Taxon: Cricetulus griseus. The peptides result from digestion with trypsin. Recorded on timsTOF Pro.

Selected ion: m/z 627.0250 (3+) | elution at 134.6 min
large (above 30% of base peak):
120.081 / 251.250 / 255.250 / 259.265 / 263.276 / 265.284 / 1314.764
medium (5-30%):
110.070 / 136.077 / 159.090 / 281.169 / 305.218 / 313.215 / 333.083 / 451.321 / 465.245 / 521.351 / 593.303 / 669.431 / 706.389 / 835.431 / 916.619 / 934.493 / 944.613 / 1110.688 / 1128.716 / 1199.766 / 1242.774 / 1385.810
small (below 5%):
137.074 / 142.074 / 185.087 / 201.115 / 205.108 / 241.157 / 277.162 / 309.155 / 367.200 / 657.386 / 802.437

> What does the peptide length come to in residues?
The peptide has 10 residues.

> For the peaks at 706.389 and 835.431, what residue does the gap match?
The gap equals 129.042 and corresponds to glutamate (E), which has a residue mass of 129.043.

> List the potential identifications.
(tmtpro)-C(cam)QIEVLYFAK(tmtpro) [very strong, 99%]

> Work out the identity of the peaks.
* 120.08 = F immonium
* 136.08 = Y immonium
* 451.32 = y1
* 465.25 = b1
* 593.30 = b2
* 669.43 = y3
* 706.39 = b3
* 835.43 = b4
* 934.49 = b5

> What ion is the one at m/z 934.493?
m/z 934.493: b5, the first 5 residues (CQIEV), charge 1+.

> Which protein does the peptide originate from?
Molybdopterin synthase sulfur carrier subunit (Mocs2, A0A8C2QMN9), residues 5 to 14.

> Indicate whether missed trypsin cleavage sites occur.
Zero.